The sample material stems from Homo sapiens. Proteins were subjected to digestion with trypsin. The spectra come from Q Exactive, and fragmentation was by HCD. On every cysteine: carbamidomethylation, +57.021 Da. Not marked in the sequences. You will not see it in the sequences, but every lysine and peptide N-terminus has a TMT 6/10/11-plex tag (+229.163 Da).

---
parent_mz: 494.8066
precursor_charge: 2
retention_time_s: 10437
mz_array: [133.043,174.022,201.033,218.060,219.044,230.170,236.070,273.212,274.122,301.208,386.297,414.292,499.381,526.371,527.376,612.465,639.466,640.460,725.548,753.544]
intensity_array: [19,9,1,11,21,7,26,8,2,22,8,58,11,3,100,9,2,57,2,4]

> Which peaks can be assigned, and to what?
133.043 (C(cam) immonium), 218.060 (y2-H2O), 230.170 (intact tag), 236.070 (y2), 273.212 (a1), 274.122 (internal LC), 301.208 (b1), 386.297 (a2), 414.292 (b2), 499.381 (a3), 527.376 (b3), 612.465 (a4), 640.460 (b4), 725.548 (a5), 753.544 (b5)

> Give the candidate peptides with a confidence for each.
ALLLLCG [secure]